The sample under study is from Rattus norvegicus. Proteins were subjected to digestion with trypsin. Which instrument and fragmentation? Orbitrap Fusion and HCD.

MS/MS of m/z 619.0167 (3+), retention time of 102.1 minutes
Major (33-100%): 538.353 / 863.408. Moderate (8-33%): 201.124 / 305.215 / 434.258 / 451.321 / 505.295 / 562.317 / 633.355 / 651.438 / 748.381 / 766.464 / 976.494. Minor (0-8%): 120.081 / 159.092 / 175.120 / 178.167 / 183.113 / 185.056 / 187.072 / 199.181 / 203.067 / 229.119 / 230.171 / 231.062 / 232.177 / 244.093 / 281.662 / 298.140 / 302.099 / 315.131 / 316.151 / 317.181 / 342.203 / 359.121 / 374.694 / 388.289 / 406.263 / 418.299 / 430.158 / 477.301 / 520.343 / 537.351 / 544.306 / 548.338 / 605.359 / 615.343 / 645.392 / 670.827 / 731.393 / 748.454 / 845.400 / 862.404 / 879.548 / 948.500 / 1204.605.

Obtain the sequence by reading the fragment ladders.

For the precursor at m/z 619.0167 in charge state 3+, the neutral mass is 1854.028 Da.

y series read C-terminus first; origin at water plus a proton (19.018):
y1 451.321: +432.303 = K(+304.21)
y2 538.353: +87.032 = S
y3 651.438: +113.085 = L/I
y4 766.464: +115.026 = D
y5 879.548: +113.084 = L/I
MH+ - last y ion: 975.49 = an open gap

b series, N-terminal residue first, counted from a proton (1.007):
b1 434.258: +433.251 = E with the terminal +304.21
b2 505.295: +71.037 = A
b3 562.317: +57.022 = G
b4 633.355: +71.038 = A
b5 748.381: +115.026 = D
b6 863.408: +115.027 = D
b7 976.494: +113.086 = L/I
b9 1204.605: +228.111 = tentatively D + L/I, or E + V, or M + P, order unknown
Taking water and the last b ion from MH+ leaves 632.42 = an open gap

The peptide assignment is [TMTpro]-EAGADDILDISK[TMTpro], for which the calculated mass is 1854.023 Da. The steps do not tell L from I, so the letters chosen there are not shown by the ladders.

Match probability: 0.99
Ion assignments: 451.321: y1, 538.353: y2, 651.438: y3, 766.464: y4, 879.548: y5, 434.258: b1, 505.295: b2, 562.317: b3, 633.355: b4, 748.381: b5, 863.408: b6, 976.494: b7, 1204.605: b9, 520.343: y2-H2O, 748.454: y4-H2O, 544.306: b3-H2O, 615.343: b4-H2O, 845.400: b6-H2O, 406.263: a1, 477.301: a2, 605.359: a4, 948.500: a7, 183.113: internal IS-H2O, 187.072: internal AD, 201.124: internal IS, 203.067: internal DD-CO, 229.119: internal DI, 231.062: internal DD, 244.093: internal GAD, 298.140: internal DIS-H2O, 302.099: internal ADD, 315.131: internal AGAD, 316.151: internal DIS, 342.203: internal DIL, 359.121: internal GADD, 305.215: intact tag